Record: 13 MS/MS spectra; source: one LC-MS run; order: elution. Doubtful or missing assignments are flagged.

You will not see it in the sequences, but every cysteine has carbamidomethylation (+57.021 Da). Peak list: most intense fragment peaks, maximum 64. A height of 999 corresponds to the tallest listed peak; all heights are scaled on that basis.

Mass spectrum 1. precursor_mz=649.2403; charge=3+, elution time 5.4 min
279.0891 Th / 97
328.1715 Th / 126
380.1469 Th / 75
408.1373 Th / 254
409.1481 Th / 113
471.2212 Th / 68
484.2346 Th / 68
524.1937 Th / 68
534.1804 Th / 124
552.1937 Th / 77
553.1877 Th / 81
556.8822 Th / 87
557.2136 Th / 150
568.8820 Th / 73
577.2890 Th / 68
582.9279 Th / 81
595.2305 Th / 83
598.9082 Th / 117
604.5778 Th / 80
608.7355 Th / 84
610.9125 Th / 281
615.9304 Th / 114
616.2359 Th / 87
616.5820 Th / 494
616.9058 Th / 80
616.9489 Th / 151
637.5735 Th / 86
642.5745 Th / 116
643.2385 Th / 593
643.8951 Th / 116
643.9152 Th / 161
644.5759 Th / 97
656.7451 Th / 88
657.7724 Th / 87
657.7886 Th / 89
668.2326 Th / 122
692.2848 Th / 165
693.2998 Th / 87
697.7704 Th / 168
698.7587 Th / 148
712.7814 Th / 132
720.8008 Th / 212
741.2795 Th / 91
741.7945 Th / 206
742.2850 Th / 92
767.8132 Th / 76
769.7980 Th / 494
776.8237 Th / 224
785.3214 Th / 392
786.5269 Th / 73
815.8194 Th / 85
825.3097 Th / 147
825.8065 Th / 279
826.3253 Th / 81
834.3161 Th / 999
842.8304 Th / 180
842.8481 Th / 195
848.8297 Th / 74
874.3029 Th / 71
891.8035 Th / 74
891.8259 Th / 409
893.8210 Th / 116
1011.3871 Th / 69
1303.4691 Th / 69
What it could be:
1. YDEGSGGS(ph)GDEGRDEAHK: 75%
2. YDEGS(ph)GGSGDEGRDEAHK: 15%
The site of the modification is ambiguous.
Protein: ATP-dependent DNA helicase Q5 (RECQL5, O94762); Residues: 484-501
Annotation (best match): a3 at 380.1469, b3 at 408.1373, y8++ at 471.2212, a5 at 524.1937, b5-H2O at 534.1804, b5 at 552.1937, p-H3PO4+++ at 616.5820, p-H2O+++ at 643.2385, y14-H3PO4++ at 692.2848, y13++ at 697.7704, y15-H3PO4++ at 720.8008, y14++ at 741.2795, y15++ at 769.7980, y16-H3PO4++ at 785.3214, y16-H2O++ at 825.3097, y16-NH3++ at 825.8065, y16++ at 834.3161, y17-H3PO4++ at 842.8481, b17-NH3++ at 891.8035, y17++ at 891.8259

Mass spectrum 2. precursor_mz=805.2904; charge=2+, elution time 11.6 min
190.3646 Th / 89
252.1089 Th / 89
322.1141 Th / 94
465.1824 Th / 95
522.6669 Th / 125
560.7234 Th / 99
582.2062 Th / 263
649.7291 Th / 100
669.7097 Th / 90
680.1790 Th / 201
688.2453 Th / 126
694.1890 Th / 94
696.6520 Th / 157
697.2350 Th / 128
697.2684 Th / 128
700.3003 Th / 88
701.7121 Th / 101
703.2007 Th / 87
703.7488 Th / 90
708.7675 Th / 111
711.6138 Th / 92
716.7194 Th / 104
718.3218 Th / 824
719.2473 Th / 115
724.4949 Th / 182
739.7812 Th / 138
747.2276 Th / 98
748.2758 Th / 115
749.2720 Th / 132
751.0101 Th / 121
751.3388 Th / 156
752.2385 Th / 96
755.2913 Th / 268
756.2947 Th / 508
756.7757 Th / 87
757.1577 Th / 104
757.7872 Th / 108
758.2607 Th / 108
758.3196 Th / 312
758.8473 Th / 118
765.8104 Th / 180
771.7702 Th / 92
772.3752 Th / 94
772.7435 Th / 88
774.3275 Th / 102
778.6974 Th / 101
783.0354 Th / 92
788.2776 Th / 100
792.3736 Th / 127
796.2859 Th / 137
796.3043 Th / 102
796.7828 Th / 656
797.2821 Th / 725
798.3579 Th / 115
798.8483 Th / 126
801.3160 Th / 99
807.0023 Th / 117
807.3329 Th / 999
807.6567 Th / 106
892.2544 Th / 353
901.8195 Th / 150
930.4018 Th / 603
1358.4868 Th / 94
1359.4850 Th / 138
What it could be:
1. NHSCT(ph)PDPEEESK: 65%
2. NHS(ph)CTPDPEEESK: 25%
The site of the modification is ambiguous.
Protein: Cullin-9 (CUL9, Q8IWT3); Residues: 587-599
Annotation (best match): b2 at 252.1089, b3-NH3 at 322.1141, b5-H3PO4 at 582.2062, b5 at 680.1790, int PDPEEE at 697.2684, y6 at 718.3218, y12++ at 748.2758, p-H3PO4++ at 756.2947, p-H2O++ at 796.2859, p-NH3++ at 796.7828, p-NH3++ isotope at 797.2821, b7 at 892.2544, y8 at 930.4018, y11 at 1358.4868, y11 isotope at 1359.4850

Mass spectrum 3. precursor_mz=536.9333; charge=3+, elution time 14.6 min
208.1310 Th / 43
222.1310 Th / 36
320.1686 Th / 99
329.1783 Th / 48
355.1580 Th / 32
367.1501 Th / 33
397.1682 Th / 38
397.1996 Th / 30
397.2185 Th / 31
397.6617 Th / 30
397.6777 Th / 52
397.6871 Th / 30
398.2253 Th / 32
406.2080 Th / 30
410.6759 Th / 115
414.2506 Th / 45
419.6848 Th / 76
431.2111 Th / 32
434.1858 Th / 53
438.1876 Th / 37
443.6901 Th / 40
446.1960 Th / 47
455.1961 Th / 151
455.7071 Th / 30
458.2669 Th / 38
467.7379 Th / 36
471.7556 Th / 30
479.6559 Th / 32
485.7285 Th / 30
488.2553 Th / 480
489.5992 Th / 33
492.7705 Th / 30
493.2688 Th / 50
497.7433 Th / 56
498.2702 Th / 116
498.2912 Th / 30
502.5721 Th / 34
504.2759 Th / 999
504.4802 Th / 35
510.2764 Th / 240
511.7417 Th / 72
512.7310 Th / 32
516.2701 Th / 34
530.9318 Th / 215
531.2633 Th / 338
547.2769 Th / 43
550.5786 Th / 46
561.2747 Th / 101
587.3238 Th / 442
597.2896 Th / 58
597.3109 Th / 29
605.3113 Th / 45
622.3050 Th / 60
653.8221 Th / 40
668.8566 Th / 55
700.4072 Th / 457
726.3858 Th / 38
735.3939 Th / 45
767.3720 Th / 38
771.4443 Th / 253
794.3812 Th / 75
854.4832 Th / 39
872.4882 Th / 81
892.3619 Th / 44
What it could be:
1. RRES(ph)QTALVANQR: 95%
Formula: C61H110N25O24P; Matched intensity: 67%; Protein: Transmembrane protein 100 (TMEM100, Q9NV29); Residues: 118-130
Annotation: b5-H3PO4++ at 320.1686, b7-H3PO4++ at 406.2080, b6-H2O++ at 410.6759, a3 at 414.2506, b6++ at 419.6848, b7-H2O++ at 446.1960, b7++ at 455.1961, y4 at 488.2553, p-H3PO4+++ at 504.2759, b8++ at 511.7417, p-H2O+++ at 530.9318, p-NH3+++ at 531.2633, b9++ at 561.2747, y5 at 587.3238, b12-H3PO4++ at 668.8566, y6 at 700.4072, y7 at 771.4443, y8-H2O at 854.4832, y8 at 872.4882, b7-NH3 at 892.3619

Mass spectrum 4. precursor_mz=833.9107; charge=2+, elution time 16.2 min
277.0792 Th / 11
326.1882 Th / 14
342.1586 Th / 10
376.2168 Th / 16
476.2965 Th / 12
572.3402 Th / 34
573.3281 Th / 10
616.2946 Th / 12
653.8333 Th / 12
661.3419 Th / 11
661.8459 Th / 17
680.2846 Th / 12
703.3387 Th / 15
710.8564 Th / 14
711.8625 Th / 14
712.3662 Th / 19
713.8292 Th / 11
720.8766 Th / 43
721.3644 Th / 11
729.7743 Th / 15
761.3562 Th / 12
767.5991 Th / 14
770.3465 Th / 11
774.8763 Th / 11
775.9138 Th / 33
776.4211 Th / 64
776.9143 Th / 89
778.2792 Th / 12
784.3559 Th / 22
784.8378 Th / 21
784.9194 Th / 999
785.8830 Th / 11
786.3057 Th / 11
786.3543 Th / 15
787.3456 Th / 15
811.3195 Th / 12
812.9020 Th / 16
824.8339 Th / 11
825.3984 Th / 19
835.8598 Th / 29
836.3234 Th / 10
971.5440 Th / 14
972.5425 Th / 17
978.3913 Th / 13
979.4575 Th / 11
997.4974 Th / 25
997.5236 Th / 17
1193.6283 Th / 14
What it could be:
1. KSREDLS(ph)AQPVQTK: 80%
2. KS(ph)REDLSAQPVQTK: 10%
The site of the modification is ambiguous.
Protein: Tight junction protein 1 (TJP1, Q07157); Residues: 616-629
Annotation (best match): y3 at 376.2168, y5 at 572.3402, b5 at 616.2946, b12-H3PO4++ at 661.3419, b12-H3PO4++ isotope at 661.8459, b13-H3PO4++ at 711.8625, b6-NH3 at 712.3662, y13-H3PO4++ at 720.8766, y13-NH3++ at 761.3562, p-H3PO4++ at 784.9194, p-NH3++ at 825.3984, b9-H3PO4 at 997.4974, b11-H3PO4 at 1193.6283

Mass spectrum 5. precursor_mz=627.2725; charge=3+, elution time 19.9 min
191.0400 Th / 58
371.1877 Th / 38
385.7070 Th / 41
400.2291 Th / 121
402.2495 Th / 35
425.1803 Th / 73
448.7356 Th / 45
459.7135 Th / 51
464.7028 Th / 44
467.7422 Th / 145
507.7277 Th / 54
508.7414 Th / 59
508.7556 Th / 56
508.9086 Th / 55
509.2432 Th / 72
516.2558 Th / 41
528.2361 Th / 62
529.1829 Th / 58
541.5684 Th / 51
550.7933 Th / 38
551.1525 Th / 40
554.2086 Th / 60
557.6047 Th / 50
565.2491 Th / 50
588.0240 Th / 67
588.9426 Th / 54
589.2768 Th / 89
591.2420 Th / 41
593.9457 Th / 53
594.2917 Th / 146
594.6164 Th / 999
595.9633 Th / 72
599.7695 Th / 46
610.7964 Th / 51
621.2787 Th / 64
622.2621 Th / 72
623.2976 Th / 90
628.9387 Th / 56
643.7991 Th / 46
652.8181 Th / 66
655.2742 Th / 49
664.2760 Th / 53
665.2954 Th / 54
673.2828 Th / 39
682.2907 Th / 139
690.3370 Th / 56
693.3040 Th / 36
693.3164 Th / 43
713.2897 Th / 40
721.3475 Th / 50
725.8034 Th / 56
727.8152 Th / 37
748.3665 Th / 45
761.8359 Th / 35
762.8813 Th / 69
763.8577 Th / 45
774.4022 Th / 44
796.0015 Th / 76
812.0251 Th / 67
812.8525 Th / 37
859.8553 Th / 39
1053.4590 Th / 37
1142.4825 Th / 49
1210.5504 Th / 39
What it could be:
1. WATHGEPS(ph)PVNSHPQR: 75%
2. WATHGEPSPVNS(ph)HPQR: 15%
The site of the modification is ambiguous.
Protein: Glutamine--fructose-6-phosphate aminotransferase [isomerizing] 1 (GFPT1, Q06210); Residues: 96-111
Annotation (best match): y3 at 400.2291, y8++ at 467.7422, y14+++ at 541.5684, y15+++ at 565.2491, p-H3PO4+++ at 594.6164, y10++ at 599.7695, p-H2O+++ at 621.2787, b6-H2O at 664.2760, b6 at 682.2907

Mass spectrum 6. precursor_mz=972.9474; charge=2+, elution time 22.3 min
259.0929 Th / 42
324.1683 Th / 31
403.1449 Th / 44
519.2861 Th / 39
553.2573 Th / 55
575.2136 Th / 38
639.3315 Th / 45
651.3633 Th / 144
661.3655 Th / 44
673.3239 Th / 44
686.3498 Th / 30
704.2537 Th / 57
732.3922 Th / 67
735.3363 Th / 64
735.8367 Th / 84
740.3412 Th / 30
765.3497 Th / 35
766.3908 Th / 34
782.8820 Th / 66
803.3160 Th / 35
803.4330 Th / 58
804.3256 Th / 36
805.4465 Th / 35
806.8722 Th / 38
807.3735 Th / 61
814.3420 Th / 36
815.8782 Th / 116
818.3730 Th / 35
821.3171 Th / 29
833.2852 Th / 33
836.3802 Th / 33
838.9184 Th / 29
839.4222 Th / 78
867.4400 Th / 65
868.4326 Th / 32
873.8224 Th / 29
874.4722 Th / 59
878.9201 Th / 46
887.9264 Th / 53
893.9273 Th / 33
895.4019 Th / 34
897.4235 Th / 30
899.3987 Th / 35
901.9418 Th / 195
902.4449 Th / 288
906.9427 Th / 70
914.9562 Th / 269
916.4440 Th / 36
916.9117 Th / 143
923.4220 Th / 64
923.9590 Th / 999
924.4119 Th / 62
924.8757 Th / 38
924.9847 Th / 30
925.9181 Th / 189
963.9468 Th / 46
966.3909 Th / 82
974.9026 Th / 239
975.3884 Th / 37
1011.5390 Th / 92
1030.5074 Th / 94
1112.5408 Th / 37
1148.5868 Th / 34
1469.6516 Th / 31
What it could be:
1. T(ph)SLGTEQHHAAAAASVASR: 65%
2. TS(ph)LGTEQHHAAAAASVASR: 25%
The site of the modification is ambiguous.
Protein: Prostaglandin E2 receptor EP4 subtype (PTGER4, P35408); Residues: 221-239
Annotation (best match): y5 at 519.2861, y7 at 661.3655, y8 at 732.3922, y9 at 803.4330, b16++ at 806.8722, b16++ isotope at 807.3735, b8-H3PO4 at 836.3802, y17++ at 838.9184, y10 at 874.4722, p-H3PO4++ at 923.9590, p-H2O++ at 963.9468, y11 at 1011.5390, y12 at 1148.5868

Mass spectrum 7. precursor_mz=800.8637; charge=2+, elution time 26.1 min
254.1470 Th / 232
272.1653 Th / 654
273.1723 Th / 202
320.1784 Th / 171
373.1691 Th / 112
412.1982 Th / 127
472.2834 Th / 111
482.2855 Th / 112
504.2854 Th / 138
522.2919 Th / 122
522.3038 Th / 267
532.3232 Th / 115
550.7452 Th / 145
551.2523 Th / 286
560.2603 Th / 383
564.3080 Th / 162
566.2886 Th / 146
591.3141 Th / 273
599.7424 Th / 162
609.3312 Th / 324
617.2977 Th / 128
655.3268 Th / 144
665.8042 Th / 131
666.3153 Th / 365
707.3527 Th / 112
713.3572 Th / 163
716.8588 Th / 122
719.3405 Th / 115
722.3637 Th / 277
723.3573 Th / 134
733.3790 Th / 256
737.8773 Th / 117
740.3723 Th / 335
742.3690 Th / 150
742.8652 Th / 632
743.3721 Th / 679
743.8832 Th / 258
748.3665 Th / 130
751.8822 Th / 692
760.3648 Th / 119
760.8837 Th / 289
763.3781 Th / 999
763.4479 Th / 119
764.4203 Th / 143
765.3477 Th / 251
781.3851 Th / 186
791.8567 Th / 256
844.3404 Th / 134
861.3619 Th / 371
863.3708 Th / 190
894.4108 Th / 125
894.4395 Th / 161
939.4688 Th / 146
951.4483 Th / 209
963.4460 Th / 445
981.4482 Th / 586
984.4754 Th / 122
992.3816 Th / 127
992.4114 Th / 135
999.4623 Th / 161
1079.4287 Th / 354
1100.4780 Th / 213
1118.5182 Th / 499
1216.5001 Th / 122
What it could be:
1. ASLLHSMPTHSS(ph)PR: 50%
2. ASLLHSMPTHS(ph)SPR: 30%
3. ASLLHSMPT(ph)HSSPR: 10%
The site of the modification is ambiguous.
Protein: CLIP-associating protein 2 (CLASP2, O75122); Residues: 1002-1015
Annotation (best match): b3-H2O at 254.1470, b3 at 272.1653, b5-H2O at 504.2854, b5 at 522.3038, b6-H2O at 591.3141, y10-H2O++ at 599.7424, b6 at 609.3312, b7-H2O at 722.3637, b7 at 740.3723, p-H3PO4++ at 751.8822, y7-H3PO4 at 763.3781, y13++ at 765.3477, p-H2O++ at 791.8567, y7-NH3 at 844.3404, y7 at 861.3619, y8-H3PO4 at 894.4108, y9-H3PO4 at 981.4482, y8 at 992.4114, y9 at 1079.4287, y10-H3PO4 at 1118.5182, y10 at 1216.5001

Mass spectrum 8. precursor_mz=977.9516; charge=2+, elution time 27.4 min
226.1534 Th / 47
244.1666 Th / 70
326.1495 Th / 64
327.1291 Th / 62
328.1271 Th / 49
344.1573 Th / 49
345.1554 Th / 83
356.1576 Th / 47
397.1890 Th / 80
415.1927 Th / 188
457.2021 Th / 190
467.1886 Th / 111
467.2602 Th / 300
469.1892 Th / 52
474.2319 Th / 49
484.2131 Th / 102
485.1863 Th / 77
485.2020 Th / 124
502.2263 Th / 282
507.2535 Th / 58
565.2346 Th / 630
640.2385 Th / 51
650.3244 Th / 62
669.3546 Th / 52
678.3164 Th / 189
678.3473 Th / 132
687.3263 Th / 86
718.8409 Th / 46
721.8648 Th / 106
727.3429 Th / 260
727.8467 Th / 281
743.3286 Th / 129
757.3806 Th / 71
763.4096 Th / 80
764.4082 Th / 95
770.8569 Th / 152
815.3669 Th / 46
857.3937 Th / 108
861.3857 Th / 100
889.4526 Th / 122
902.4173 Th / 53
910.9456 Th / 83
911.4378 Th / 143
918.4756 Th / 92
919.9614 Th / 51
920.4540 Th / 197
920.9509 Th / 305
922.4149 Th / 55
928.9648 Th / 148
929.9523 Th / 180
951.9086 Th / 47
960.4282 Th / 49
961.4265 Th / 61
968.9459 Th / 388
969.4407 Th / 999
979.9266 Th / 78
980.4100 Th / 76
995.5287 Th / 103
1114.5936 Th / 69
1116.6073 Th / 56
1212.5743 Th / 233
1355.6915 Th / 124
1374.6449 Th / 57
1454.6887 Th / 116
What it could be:
1. QNTASPGSPVNSHLPGS(ph)PK: 99%
Formula: C79H128N25O31P; Matched intensity: 66%; Protein: PH and SEC7 domain-containing protein 4 (PSD4, Q8NDX1); Residues: 127-145
Annotation: y2-H2O at 226.1534, y2 at 244.1666, b3-H2O at 326.1495, b3-NH3 at 327.1291, b3 at 344.1573, b4-H2O at 397.1890, b4 at 415.1927, y5-H3PO4 at 467.2602, a5 at 474.2319, b5-H2O at 484.2131, b5-NH3 at 485.2020, b5 at 502.2263, y5 at 565.2346, y6 at 678.3164, y14-H3PO4++ at 678.3473, b14-NH3++ at 687.3263, y14-NH3++ at 718.8409, y15-H3PO4++ at 721.8648, y14++ at 727.3429, y14++ isotope at 727.8467, b8 at 743.3286, y16-H3PO4++ at 757.3806, y15++ at 770.8569, y7 at 815.3669, y8 at 902.4173, y9-H3PO4 at 918.4756, b10-NH3 at 922.4149, p-H3PO4++ at 928.9648, p-H2O++ at 968.9459, p-NH3++ at 969.4407, y11-H3PO4 at 1114.5936, y11 at 1212.5743, y14-H3PO4 at 1355.6915

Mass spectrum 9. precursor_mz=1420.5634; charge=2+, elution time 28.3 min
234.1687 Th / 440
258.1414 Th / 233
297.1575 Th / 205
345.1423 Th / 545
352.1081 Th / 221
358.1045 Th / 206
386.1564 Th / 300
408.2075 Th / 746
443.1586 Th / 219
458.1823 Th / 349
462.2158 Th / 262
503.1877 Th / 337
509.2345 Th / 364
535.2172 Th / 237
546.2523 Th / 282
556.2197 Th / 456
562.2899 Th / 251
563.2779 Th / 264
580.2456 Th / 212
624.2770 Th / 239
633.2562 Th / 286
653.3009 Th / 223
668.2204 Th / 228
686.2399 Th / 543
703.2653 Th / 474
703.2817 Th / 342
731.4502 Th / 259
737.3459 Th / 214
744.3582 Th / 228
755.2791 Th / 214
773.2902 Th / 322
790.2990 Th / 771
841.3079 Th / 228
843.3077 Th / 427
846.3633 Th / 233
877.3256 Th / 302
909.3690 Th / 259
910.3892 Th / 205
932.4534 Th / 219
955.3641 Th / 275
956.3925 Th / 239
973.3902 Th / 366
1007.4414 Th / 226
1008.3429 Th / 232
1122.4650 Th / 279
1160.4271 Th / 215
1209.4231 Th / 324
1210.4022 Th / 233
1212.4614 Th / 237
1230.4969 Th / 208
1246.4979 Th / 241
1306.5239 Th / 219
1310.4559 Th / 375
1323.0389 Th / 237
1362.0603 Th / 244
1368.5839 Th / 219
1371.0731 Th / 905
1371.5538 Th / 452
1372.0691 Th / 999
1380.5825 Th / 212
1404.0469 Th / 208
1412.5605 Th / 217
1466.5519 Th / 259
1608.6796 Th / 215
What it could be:
1. ENMAQESSIQEQGVTSNTS(ph)DSESSSK: 45%
2. ENMAQESSIQEQGVTSNT(ph)SDSESSSK: 10%
The site of the modification is ambiguous.
Annotation (best match): int GVT at 258.1414, b3-NH3 at 358.1045, y4 at 408.2075, b5-H2O at 556.2197, y6 at 624.2770, b6-NH3 at 686.2399, b6 at 703.2653, b7 at 790.2990, b8 at 877.3256, y9-H3PO4 at 909.3690, b9-NH3 at 973.3902, b11-NH3 at 1230.4969, p-H3PO4++ at 1371.5538

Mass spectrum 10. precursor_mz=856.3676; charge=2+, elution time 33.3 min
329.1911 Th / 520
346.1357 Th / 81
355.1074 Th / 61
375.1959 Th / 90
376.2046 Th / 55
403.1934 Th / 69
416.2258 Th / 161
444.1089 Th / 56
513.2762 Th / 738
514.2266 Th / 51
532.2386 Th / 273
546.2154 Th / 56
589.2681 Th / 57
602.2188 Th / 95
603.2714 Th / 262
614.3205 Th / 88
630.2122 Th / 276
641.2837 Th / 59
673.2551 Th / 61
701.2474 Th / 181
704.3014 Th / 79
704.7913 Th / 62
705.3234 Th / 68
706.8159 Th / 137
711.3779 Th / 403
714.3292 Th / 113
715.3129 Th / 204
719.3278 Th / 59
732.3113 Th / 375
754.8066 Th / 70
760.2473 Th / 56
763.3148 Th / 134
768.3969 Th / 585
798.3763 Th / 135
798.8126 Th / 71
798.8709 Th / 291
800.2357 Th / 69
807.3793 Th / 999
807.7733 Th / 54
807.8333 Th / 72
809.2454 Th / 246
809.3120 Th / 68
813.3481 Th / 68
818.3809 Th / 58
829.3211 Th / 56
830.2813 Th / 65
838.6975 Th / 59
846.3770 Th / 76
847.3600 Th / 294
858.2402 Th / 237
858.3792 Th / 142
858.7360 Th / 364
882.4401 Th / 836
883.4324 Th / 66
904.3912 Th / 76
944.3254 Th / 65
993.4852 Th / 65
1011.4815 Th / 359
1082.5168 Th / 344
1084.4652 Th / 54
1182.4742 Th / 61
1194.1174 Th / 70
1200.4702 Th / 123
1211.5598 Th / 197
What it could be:
1. SVS(ph)FEAENGPTPSPGR: 90%
2. S(ph)VSFEAENGPTPSPGR: 5%
The site of the modification is ambiguous.
Formula: C69H107N20O29P; Matched intensity: 66%; Protein: Isoform 6 of 3',5'-cyclic-AMP phosphodiesterase 4A (PDE4A, P27815-6); Residues: 44-59
Annotation (best match): y3 at 329.1911, b4-H3PO4 at 403.1934, y4 at 416.2258, y5 at 513.2762, b5-H3PO4 at 532.2386, a5 at 602.2188, b6-H3PO4 at 603.2714, y6 at 614.3205, b5 at 630.2122, a6 at 673.2551, b6 at 701.2474, y7 at 711.3779, y14-H3PO4++ at 714.3292, b7-H3PO4 at 732.3113, y14-NH3++ at 754.8066, y14++ at 763.3148, y8 at 768.3969, p-H3PO4++ at 807.3793, b7 at 830.2813, p-H2O++ at 847.3600, y9 at 882.4401, b8 at 944.3254, y10 at 1011.4815, y11 at 1082.5168, y12 at 1211.5598

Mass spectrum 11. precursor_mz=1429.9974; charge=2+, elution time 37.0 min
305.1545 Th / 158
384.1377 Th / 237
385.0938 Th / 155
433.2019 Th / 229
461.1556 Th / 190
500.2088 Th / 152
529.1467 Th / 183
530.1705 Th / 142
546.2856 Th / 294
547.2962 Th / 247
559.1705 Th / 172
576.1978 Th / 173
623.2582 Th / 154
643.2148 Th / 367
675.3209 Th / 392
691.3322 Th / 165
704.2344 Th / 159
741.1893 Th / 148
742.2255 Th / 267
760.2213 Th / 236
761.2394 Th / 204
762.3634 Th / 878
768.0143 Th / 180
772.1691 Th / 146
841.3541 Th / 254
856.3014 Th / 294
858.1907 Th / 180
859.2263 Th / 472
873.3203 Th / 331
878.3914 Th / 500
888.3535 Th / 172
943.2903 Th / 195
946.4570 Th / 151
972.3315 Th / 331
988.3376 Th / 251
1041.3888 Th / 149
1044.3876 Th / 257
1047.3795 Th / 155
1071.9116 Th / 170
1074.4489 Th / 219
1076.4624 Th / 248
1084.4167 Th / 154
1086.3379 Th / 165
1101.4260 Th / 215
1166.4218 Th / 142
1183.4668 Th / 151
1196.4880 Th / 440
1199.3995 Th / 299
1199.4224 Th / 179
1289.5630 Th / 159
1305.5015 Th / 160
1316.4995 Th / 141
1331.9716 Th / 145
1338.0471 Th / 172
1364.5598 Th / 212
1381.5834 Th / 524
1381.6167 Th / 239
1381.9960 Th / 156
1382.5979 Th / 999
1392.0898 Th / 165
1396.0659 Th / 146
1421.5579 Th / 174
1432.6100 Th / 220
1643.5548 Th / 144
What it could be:
1. SGSNDDS(ph)DIDIQEDDES(ph)DSELEER: 45%
2. S(ph)GSNDDSDIDIQEDDES(ph)DSELEER: 35%
The site of the modification is ambiguous.
Annotation (best match): y3 at 433.2019, b5 at 461.1556, y4 at 546.2856, b6-NH3 at 559.1705, b6 at 576.1978, y5 at 675.3209, y6 at 762.3634, b9-H3PO4 at 873.3203, b10-H3PO4 at 988.3376, y8 at 1044.3876, b10 at 1086.3379, b11-H3PO4 at 1101.4260, b11 at 1199.3995, y11-H3PO4 at 1305.5015, y13-NH3 at 1643.5548

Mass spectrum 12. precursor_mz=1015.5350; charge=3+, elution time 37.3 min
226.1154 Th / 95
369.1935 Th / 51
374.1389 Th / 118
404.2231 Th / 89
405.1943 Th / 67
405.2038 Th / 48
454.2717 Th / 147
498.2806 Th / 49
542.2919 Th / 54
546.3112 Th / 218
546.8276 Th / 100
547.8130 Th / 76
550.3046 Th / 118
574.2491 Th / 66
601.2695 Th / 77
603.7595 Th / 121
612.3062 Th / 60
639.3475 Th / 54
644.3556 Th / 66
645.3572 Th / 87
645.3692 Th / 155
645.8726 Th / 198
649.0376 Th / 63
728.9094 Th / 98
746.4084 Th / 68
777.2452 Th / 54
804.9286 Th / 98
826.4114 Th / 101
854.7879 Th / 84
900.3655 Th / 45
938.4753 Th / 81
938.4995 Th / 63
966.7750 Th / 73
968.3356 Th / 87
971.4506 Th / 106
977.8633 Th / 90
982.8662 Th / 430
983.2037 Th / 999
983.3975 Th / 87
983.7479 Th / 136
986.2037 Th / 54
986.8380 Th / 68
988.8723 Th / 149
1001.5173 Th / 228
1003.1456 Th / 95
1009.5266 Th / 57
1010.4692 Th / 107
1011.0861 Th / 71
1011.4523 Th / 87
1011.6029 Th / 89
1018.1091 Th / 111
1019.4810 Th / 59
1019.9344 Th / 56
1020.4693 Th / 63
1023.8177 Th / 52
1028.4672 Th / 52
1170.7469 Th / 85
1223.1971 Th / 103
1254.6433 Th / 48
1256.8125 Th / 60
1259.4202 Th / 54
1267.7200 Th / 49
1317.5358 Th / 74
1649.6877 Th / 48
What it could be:
1. AATAARPPAPPPAPQPPS(ph)PTPSPPRPTLAR: 55%
Annotation: b3-H2O at 226.1154, b9++ at 404.2231, y8++ at 454.2717, b6 at 542.2919, y10++ at 546.3112, b7 at 639.3475, y12++ at 645.3692, y12++ isotope at 645.8726, b16++ at 746.4084, y17++ at 938.4753, p-H3PO4+++ at 982.8662, p-H3PO4+++ isotope at 983.2037, p-H2O+++ at 1009.5266

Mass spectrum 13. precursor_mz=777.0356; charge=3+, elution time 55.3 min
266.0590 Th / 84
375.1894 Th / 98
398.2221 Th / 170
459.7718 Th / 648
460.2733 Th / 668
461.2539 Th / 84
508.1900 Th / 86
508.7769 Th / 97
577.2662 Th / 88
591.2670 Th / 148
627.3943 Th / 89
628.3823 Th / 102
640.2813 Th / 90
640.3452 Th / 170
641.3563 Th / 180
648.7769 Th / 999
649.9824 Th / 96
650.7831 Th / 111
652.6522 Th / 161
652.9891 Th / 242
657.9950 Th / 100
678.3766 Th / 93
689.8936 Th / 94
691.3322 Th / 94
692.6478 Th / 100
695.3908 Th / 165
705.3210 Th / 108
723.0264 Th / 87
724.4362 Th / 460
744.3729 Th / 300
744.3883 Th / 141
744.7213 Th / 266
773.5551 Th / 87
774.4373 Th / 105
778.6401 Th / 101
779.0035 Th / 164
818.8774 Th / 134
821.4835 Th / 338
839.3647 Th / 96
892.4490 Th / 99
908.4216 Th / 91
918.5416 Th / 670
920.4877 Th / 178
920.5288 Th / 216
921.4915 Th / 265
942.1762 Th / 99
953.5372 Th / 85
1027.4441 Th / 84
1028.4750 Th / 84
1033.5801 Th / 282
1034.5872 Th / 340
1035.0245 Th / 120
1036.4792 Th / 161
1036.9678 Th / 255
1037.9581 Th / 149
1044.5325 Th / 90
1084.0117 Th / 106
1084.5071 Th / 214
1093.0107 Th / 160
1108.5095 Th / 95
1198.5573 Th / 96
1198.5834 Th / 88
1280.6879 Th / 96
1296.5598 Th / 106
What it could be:
1. LFHPSLPQLPSEEEVNS(ph)LGR: 60%
2. LFHPSLPQLPS(ph)EEEVNSLGR: 30%
The site of the modification is ambiguous.
Protein: Coiled-coil domain-containing protein 149 (CCDC149, Q6ZUS6); Residues: 374-393
Annotation (best match): b3 at 398.2221, b9-NH3++ at 508.7769, y11++ at 648.7769, b6 at 695.3908, y12++ at 705.3210, p-H3PO4+++ at 744.3883, p-H3PO4+++ isotope at 744.7213, b7-H2O at 774.4373, b8 at 920.4877, b9 at 1033.5801, b9 isotope at 1034.5872, y19++ at 1108.5095, y11-H3PO4 at 1198.5573, y11 at 1296.5598

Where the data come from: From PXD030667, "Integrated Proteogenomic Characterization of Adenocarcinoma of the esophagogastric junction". Organism of origin: Homo sapiens. Protease used: trypsin. The instrument used was autoflex.